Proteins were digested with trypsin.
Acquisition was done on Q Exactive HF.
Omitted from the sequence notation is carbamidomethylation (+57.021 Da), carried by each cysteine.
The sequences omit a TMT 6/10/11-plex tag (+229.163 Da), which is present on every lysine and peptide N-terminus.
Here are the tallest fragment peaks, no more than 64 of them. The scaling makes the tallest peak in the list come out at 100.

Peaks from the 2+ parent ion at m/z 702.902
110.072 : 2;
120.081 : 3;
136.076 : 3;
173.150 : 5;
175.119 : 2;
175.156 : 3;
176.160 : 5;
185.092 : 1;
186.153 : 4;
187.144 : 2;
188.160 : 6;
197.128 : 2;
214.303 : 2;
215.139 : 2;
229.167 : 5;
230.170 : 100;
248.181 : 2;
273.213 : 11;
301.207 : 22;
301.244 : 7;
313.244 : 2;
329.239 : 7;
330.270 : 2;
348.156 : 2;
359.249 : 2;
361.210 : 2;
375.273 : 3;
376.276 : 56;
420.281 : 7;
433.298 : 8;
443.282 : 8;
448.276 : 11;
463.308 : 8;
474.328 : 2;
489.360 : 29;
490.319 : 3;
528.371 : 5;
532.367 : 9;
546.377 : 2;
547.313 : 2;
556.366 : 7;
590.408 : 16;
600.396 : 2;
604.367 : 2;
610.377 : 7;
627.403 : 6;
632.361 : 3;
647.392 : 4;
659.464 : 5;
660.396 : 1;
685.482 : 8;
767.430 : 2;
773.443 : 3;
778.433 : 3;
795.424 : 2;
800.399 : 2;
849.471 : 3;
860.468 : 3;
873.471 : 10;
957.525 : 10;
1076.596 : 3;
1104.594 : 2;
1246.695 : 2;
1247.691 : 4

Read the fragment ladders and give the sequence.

The precursor has m/z 702.902 and charge 2+, which gives a neutral mass of 1403.789 Da.

y ions, from the C-terminus, starting at water plus a proton (19.018):
y1 376.276: +357.258 = K(+229.16)
y2 463.308: +87.032 = S
y3 610.377: +147.069 = F
y4 773.443: +163.066 = Y
y5 860.468: +87.025 = S
y6 957.525: +97.057 = P
y7 1104.594: +147.069 = F
Subtracting the last y ion from MH+: 300.20 = A with the terminal +229.16

b-ion ladder, read starting at the N-terminus, from a single proton (1.007):
b1 301.207: +300.200 = A with the terminal +229.16
b2 448.276: +147.069 = F
b4 632.361: +184.085 = a gap, perhaps P + S
b5 795.424: +163.063 = Y
Gap between the last b ion and the whole peptide (MH+, less water): 591.36 = unidentified residues

This spectrum was matched to AFPSYFSK, which has a computed mass of 1403.785 Da.

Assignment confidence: 99%
Assigned peaks: 120.081 [imm. F] | 136.076 [imm. Y] | 230.170 [cleaved tag] | 273.213 [a1] | 301.207 [b1] | 348.156 [internal PSY] | 359.249 [y1-17] | 376.276 [y1] | 420.281 [a2] | 448.276 [b2] | 463.308 [y2] | 604.367 [a4] | 610.377 [y3] | 632.361 [b4] | 767.430 [a5] | 773.443 [y4] | 795.424 [b5] | 860.468 [y5] | 957.525 [y6] | 1104.594 [y7]
Likely also present: VNLAMDVGK, charge 2, m/z 702.92; its peaks: 433.298 [y2] | 443.282 [b2] | 532.367 [y3] | 556.366 [b3] | 627.403 [b4] | 647.392 [y4] | 778.433 [y5] | 849.471 [y6] | 873.471 [b6] | 1076.596 [y8]